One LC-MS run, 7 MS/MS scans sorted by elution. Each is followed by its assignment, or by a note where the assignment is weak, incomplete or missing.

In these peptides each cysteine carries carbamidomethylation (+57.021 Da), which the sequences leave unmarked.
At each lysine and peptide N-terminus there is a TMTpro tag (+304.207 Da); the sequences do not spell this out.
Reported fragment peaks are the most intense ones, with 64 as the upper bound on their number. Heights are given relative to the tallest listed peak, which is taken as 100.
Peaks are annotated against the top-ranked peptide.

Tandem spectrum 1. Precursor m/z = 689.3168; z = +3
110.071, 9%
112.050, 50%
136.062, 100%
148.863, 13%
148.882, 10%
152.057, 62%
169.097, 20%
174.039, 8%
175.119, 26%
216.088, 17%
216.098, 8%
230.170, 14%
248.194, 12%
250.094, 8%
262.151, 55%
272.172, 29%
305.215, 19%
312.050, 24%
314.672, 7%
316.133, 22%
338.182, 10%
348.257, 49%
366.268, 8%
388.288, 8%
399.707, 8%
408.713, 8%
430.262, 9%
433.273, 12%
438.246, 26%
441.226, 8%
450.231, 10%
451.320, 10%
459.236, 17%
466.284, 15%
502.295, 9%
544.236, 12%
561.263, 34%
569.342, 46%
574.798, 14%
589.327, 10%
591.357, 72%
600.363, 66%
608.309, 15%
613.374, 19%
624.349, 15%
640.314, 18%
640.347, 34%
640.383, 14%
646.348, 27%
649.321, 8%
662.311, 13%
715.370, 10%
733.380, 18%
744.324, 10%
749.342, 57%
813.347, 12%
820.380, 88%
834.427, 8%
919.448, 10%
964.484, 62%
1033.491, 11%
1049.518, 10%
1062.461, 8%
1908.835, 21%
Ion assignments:
175.12: y1 +R
262.15: y2 +S
561.26: y5 +PSD
662.31: y6 +T
749.34: y7 +S
820.38: y8 +A
919.45: y9 +V
1033.49: y10 +N
433.27: b1 +Q
744.32: b4 +S[+79.9663]SG
544.24: y5-NH3
502.30: b2-H3PO4
589.33: b3-H3PO4
646.35: b4-H3PO4
733.38: b5-H3PO4
813.35: b5-H2O
834.43: b6-H3PO4
1049.52: b8-H3PO4
305.22: tag ion
Rank 1: QS[+79.9663]SGSTTNVASTPSDSR (80%) or QSS[+79.9663]GSTTNVASTPSDSR (15%)
The doubt is over which residue is modified.
Precursor neutral mass: 2064.929 Da

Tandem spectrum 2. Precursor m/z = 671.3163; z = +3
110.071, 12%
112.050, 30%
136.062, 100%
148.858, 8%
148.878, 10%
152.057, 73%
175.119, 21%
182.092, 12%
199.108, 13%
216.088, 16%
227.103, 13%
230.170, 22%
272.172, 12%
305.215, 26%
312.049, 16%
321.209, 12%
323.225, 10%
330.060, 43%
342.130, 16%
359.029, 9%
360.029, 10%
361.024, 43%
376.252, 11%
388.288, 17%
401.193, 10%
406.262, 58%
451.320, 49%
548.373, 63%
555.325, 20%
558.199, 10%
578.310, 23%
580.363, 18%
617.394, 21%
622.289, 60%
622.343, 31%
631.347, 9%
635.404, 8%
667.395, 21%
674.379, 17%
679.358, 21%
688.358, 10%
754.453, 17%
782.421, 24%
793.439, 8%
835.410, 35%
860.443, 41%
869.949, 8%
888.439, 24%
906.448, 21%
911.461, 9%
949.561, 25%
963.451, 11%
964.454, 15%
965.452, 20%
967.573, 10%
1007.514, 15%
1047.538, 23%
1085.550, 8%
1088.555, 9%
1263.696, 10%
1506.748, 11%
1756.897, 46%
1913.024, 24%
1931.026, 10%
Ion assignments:
451.32: y1 +K
580.36: y2 +E
667.40: y3 +S
782.42: y4 +D
911.46: y5 +E
376.25: b1 +A
578.31: b3 +SD
679.36: b4 +T
835.41: b6-H3PO4
906.45: b7-H3PO4
305.22: tag ion
Rank 1: ASDTS[+79.9663]SAPEDSEK (60%) or ASDTSS[+79.9663]APEDSEK (40%)
The doubt is over which residue is modified.
Precursor neutral mass: 2010.927 Da

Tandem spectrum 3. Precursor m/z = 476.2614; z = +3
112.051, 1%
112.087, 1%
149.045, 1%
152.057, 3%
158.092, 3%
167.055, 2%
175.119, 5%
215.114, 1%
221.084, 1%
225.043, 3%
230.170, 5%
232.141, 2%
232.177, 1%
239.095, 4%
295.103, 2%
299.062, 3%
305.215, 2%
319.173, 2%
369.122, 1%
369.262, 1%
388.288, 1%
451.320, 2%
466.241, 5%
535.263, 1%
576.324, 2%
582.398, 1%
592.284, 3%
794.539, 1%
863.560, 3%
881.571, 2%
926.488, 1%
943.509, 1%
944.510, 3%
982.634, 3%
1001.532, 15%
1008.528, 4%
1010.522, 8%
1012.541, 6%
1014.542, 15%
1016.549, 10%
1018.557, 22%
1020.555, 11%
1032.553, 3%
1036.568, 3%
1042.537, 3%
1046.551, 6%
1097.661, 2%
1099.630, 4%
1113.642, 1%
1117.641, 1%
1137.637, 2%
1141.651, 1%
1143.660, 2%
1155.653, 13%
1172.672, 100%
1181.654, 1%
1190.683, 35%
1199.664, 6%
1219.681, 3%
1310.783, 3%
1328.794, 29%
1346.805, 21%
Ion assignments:
175.12: y1 +R
232.14: y2 +G
319.17: y3 +S
466.24: y4 +F
369.26: b1++ +K
794.54: b2 +G
158.09: y1-NH3
215.11: y2-NH3
535.26: y5-H3PO4
592.28: y6-H3PO4
863.56: b3-H3PO4
944.51: b3-NH3
1097.66: b5-H3PO4
112.09: imm(R-NH3)
305.22: tag ion
Rank 1: KGS[+79.9663]FSGR (90%)
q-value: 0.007
Precursor neutral mass: 1425.762 Da
Order not shown by the fragments: none

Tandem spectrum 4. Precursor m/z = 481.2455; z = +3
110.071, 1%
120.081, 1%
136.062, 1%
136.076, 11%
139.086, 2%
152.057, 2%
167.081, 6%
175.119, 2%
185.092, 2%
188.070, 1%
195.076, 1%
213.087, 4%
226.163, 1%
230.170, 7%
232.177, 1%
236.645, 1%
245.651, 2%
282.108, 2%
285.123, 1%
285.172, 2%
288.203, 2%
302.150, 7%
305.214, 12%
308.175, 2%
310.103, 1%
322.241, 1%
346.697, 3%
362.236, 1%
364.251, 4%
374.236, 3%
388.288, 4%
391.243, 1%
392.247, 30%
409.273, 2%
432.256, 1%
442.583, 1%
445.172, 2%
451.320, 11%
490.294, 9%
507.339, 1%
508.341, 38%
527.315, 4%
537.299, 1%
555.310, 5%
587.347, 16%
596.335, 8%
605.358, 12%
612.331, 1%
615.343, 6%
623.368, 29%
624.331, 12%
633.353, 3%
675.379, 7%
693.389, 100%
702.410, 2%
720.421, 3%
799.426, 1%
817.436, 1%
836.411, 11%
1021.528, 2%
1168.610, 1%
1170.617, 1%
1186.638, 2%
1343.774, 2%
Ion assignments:
451.32: y1 +K
226.16: y1++
508.34: y2 +G
623.37: y3 +D
720.42: y4 +P
392.25: b1 +S
555.31: b2 +Y
605.36: y3-H2O
702.41: y4-H2O
537.30: b2-H2O
624.33: b3-H3PO4
836.41: b5-H3PO4
364.25: a1
527.32: a2
185.09: int PD-CO
213.09: int PD
136.08: imm(Y)
305.21: tag ion
Rank 1: SYS[+79.9663]PDGK (99%)
Precursor neutral mass: 1440.715 Da
Order not shown by the fragments: none

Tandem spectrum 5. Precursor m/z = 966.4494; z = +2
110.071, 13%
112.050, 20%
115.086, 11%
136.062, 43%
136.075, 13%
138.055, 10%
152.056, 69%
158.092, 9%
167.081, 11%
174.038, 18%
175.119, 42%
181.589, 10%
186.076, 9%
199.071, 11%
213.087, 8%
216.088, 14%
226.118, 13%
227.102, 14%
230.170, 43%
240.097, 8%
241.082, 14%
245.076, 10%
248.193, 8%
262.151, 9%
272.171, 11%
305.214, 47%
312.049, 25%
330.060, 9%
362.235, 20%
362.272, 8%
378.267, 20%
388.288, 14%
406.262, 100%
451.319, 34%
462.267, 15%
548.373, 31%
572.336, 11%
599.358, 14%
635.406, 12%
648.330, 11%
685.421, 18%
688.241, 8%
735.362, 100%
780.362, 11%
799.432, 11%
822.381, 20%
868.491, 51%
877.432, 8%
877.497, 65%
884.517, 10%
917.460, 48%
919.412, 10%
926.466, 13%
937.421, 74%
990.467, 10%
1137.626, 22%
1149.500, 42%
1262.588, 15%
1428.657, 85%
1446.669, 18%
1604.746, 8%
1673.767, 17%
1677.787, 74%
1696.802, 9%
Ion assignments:
175.12: y1 +R
262.15: y2 +S
462.27: y4 +LS
648.33: y6 +GE
735.36: y7 +S
937.42: y9 +SD
1149.50: y11 +PD
1262.59: y12 +L
406.26: b1 +T
158.09: y1-NH3
919.41: y9-H2O
1428.66: y14-H3PO4
572.34: b3-H3PO4
685.42: b4-H3PO4
378.27: a1
917.46: p-H3PO4++
305.21: tag ion
Rank 1: TPS[+79.9663]LPDSDSGELSSR (98%)
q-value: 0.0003
Precursor neutral mass: 1930.884 Da
Order not shown by the fragments: P2-S3, P5-D6, S7-D8, G10-E11, L12-S13

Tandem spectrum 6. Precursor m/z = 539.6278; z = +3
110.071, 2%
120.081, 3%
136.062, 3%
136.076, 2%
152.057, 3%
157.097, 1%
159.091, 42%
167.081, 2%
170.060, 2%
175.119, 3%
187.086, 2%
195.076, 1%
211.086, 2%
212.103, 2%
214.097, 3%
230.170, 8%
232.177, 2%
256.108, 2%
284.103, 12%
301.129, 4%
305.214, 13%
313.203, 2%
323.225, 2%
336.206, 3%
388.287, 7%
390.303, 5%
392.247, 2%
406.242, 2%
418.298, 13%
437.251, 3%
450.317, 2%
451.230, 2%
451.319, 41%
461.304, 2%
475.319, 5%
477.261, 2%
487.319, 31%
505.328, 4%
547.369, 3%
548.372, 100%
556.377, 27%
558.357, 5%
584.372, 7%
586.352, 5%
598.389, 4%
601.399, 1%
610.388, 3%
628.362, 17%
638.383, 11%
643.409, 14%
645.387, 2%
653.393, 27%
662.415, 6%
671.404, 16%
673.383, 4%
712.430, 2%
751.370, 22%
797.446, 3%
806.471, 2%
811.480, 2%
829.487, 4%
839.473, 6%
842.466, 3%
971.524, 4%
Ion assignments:
451.32: y1 +K
548.37: y2 +P
662.42: y3 +N
418.30: b1 +L
645.39: y3-NH3
487.32: b2-H3PO4
584.37: b3-H3PO4
671.40: b4-H3PO4
751.37: b4-H2O
971.52: b6-H3PO4
390.30: a1
212.10: int NP
301.13: int WN
159.09: imm(W)
305.21: tag ion
Rank 1: LS[+79.9663]PSWNPK (85%) or LSPS[+79.9663]WNPK (15%)
The doubt is over which residue is modified.
Precursor neutral mass: 1615.862 Da
Order not shown by the fragments: S2-W5

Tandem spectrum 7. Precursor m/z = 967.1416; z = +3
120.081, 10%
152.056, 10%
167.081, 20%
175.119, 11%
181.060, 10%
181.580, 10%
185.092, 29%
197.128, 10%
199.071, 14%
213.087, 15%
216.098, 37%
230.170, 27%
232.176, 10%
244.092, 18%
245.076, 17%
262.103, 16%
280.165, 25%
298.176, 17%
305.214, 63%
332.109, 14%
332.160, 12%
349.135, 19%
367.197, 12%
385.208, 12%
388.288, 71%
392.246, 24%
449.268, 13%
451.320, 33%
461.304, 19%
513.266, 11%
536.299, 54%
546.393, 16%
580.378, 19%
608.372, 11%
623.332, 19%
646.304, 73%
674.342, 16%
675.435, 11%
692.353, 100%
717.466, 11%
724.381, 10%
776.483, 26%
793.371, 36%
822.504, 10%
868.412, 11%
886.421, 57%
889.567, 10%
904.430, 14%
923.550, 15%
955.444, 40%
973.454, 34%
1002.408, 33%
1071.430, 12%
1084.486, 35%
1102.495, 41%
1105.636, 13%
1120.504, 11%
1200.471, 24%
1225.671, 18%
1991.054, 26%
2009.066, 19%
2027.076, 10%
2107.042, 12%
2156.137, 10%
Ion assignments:
262.10: y2 +QD
349.14: y3 +S
646.30: y6 +PSI
793.37: y7 +F
1225.67: y8 +K
392.25: b1 +S
449.27: b2 +G
536.30: b3 +S
623.33: b4 +S
1002.41: b7 +S[+79.9663]PD
2107.04: b14
244.09: y2-H2O
245.08: y2-NH3
332.11: y3-NH3
692.35: b5-H3PO4
904.43: b7-H3PO4
1071.43: b8-H2O
1120.50: b9-H3PO4
1200.47: b9-H2O
2009.07: b14-H3PO4
2156.14: b15-H3PO4
280.17: int PSI-H2O
298.18: int PSI
332.16: int FPS
385.21: int PSIS
513.27: int PSISQ
675.44: int ELK
776.48: int TELK
822.50: int ELKF
120.08: imm(F)
305.21: tag ion
Rank 1: SGSSS[+79.9663]PDSEITELKFPSISQD (98%)
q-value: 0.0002
Precursor neutral mass: 2898.403 Da
Order not shown by the fragments: S5-D7, S8-L13, P16-I18, Q20-D21

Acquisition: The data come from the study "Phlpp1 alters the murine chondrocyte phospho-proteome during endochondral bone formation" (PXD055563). Source species: Mus musculus. Cell lysis in SDS/TEAB, S-trap trypsin digestion, TMTpro labelling, basic pH fractionation into 12 concatenated fractions; part analysed as total proteome, rest Fe-NTA phosphopeptide enriched; nanoLC C18 120 min gradient, Orbitrap Eclipse DDA. Experimental condition: material: chondrocytes; extract: phosphopeptide enriched (Fe-NTA); fraction: 06. The proteins underwent trypsin digestion.